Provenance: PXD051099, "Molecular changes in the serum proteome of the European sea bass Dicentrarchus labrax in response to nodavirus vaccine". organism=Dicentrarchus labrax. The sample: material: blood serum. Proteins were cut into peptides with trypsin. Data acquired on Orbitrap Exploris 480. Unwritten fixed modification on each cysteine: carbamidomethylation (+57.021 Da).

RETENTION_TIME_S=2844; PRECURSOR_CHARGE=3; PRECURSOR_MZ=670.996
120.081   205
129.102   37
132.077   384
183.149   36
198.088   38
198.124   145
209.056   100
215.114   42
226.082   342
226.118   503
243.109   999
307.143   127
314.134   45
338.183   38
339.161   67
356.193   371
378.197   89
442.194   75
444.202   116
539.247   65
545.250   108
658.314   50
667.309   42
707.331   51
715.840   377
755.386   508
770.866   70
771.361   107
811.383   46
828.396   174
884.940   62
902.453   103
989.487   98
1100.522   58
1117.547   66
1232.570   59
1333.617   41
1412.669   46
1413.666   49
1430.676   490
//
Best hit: NQLPQPTDQSFPLTHCK (0.99)
Elemental formula: C87H135N25O28S
Theoretical neutral mass: 2009.9629 Da
Share of listed intensity explained: 90%
Cleavages seen: 12 of 16
Measured neutral mass: 2009.966 Da
Stretches of unproven order: N1-Q2, P4-Q5, P12-L13, C16-K17
Fragment annotation: 307.143 y2; 444.202 y3; 545.250 y4; 755.386 y6; 378.197 y6^2; 902.453 y7; 989.487 y8; 1117.547 y9; 1232.570 y10; 1333.617 y11; 667.309 y11^2; 1430.676 y12; 715.840 y12^2; 828.396 y14^2; 884.940 y15^2; 243.109 b2; 356.193 b3; 129.102 y1-H2O; 1100.522 y9-NH3; 658.314 y11-H2O^2; 1412.669 y12-H2O; 707.331 y12-NH3^2; 770.866 y13-H2O^2; 771.361 y13-NH3^2; 226.082 b2-NH3; 338.183 b3-H2O; 215.114 a2; 198.124 int. PQ-CO; 226.118 int. PQ; 314.134 int. PTD; 442.194 int. QPTD; 539.247 int. PQPTD; 120.081 imm(F); 1413.666 y12-H2O 13C